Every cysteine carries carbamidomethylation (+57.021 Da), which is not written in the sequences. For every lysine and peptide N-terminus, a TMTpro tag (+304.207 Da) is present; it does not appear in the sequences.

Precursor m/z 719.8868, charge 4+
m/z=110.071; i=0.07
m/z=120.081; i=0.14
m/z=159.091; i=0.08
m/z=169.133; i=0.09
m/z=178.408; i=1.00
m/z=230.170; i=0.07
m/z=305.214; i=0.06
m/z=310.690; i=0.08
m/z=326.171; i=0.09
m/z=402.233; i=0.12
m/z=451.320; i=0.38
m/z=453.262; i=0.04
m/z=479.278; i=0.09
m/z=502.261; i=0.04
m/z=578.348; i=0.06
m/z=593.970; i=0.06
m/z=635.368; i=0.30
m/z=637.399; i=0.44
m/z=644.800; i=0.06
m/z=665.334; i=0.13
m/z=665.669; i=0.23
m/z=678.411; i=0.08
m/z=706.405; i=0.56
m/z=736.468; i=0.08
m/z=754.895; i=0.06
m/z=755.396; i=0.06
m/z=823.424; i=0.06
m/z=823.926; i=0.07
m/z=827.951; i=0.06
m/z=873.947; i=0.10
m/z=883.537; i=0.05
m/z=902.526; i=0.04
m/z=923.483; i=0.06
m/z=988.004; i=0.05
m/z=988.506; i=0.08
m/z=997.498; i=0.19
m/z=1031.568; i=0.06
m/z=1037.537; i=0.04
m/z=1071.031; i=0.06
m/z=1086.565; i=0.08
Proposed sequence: SSVGAPVEVTHNFQVDFVWK, carrying a sodium ion in place of a proton (+21.982 Da) at an undetermined site 90%
Organism: Homo sapiens | Precursor neutral mass: 2875.518 Da
Ion assignments: 706.405 [b5] | 637.399 [y2] | 451.320 [y1] | 635.368 [b4] | 997.498 [b16(2+)] | 120.081 [imm(F)] | 873.947 [y11(2+)] | 326.171 [internal PVE] | 479.278 [b2] | 159.091 [imm(W)] | 988.506 [y13(2+) M+1] | 310.690 [y2-NH3(2+)] | 678.411 [a5] | 736.468 [y3] | 823.926 [y10(2+) M+1] | 110.071 [imm(H)] | 755.396 [y9(2+) M+1] | 823.424 [y10(2+)] | 923.483 [y12(2+)] | 1031.568 [b8] | 578.348 [b3] | 1071.031 [b17(2+)] | 305.214 [intact tag] | 754.895 [y9(2+)] | 883.537 [y4] | 988.004 [y13(2+)] | 902.526 [b7] | 502.261 [y5-NH3(2+)] | 1037.537 [y14(2+)]

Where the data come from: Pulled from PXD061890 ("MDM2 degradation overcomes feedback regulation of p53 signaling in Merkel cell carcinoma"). Source organism: Homo sapiens. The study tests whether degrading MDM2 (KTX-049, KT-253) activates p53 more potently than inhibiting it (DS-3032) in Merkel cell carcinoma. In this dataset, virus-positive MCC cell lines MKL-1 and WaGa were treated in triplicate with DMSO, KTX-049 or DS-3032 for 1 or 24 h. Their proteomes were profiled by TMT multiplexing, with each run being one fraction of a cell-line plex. The proteins were cleaved with trypsin. How were the spectra acquired? On Orbitrap Fusion Lumos, using HCD.